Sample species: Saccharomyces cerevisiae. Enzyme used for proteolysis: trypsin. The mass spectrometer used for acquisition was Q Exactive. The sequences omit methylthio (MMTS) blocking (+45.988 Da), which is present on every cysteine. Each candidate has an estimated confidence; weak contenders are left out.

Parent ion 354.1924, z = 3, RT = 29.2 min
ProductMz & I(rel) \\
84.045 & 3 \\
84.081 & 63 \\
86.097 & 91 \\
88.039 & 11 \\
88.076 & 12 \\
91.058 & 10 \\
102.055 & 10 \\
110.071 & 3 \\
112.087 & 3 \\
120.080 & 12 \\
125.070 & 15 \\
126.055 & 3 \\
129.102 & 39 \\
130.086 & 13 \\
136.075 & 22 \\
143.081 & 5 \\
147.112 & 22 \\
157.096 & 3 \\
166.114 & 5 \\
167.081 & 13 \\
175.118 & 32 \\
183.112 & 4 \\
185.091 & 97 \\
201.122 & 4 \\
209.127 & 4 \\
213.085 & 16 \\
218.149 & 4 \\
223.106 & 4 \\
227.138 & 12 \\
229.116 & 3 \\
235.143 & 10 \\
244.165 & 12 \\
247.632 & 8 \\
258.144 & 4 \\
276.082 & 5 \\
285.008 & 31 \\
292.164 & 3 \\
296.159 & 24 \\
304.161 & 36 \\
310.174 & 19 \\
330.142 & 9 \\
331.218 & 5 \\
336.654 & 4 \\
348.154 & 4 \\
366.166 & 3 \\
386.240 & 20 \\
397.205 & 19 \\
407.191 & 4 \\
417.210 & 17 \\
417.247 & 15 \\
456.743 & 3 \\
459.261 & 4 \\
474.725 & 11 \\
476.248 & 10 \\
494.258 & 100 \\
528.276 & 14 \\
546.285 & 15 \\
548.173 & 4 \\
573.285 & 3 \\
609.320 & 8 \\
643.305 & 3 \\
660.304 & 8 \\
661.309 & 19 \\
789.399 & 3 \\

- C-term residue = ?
  R, that is, arginine.

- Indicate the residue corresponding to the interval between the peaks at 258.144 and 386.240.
  Observed 128.096, residue mass 128.095, matched to lysine (K).

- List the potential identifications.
  KEKEELER [99%]

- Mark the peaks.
  imm E-H2O: 84.05
imm K-NH3: 84.08
imm L/I: 86.10
imm E: 102.06
imm R-NH3: 112.09
y1: 175.12
y3++: 209.13
b2: 258.14
y2: 304.16
b3: 386.24
y3: 417.25
y4-H2O: 528.28
y4: 546.29

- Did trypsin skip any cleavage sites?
  Total missed: 2 (after K1 and K3).

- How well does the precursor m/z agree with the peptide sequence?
  Error -0.6 ppm vs. calculated m/z 354.1926.

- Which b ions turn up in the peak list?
  b2 and b3.

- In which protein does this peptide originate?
  Serine/threonine-protein kinase GIN4 (GIN4, Q12263), residues 561 to 568.